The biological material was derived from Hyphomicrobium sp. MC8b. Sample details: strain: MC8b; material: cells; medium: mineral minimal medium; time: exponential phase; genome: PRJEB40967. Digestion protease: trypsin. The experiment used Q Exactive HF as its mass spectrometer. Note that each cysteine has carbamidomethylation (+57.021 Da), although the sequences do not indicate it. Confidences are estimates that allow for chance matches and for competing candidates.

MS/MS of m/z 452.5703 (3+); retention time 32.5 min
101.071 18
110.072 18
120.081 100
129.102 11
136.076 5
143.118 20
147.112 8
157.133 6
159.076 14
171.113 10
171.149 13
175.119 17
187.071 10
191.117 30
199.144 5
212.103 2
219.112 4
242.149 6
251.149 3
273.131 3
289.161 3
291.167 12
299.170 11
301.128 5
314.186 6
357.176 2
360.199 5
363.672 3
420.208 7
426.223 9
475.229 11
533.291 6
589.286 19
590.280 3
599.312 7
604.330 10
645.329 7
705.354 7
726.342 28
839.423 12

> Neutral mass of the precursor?
Applying (m/z − 1.00728) × 3 yields 1354.689 Da.

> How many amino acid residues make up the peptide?
It has 11 residues.

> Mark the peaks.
{"y(1)": 175.12, "y(2)": 289.16, "y(3)": 426.22, "y(4)": 589.29, "y(5)": 726.34, "y(5)^2": 363.67, "y(6)": 839.42, "b(2)": 219.11, "a(2)": 191.12, "internal-GL-28": 143.12, "internal-GL": 171.11, "internal-LQ": 242.15, "internal-IH": 251.15, "internal-HY-28": 273.13, "internal-GLQ": 299.17, "internal-HY": 301.13, "Imm-Q": 101.07, "Imm-H": 110.07, "Imm-F": 120.08, "Imm-Y": 136.08}

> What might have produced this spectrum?
AFGLQIHYHNR
Conf.: 0.99

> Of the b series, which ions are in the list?
b2.

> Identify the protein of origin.
Glyoxylate reductase (SAMN04488557_3435, A0A1I7NTP1, Hyphomicrobium facile), residues 175 to 185; it is shared, with other genes numbering 1.

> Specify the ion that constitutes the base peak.
At m/z 120.081: Imm-F, corresponding to the immonium ion of phenylalanine.

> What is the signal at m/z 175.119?
Ion: y(1). m/z: 175.119. Corresponds to the last residue (R), charge 1+.